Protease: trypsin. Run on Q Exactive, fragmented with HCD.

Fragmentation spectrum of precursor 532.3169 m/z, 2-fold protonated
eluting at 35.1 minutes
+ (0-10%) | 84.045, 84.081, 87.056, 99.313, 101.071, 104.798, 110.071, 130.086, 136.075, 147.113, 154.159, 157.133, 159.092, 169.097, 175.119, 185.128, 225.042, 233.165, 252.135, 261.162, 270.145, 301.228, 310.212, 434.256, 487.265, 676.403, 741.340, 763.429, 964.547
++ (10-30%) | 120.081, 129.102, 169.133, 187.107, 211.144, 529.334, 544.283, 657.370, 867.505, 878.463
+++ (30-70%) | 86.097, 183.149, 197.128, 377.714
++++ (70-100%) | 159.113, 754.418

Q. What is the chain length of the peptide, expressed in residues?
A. 10 residues in total.

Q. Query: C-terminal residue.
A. The residue is arginine (R).

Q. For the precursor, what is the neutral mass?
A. It is 1062.619 Da, since (m/z − 1.00728) × 2 gives that value.

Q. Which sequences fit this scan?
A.
- VPLPLGPQSR, 99%

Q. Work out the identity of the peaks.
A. 84.045 (Imm-Q-NH3), 86.097 (Imm-L/I), 101.071 (Imm-Q), 169.133 (a2), 175.119 (y1), 183.149 (int PL-CO), 197.128 (b2), 211.144 (int PL), 310.212 (b3), 377.714 (y7++), 434.256 (y8++), 487.265 (y4), 544.283 (y5), 657.370 (y6), 754.418 (y7), 867.505 (y8)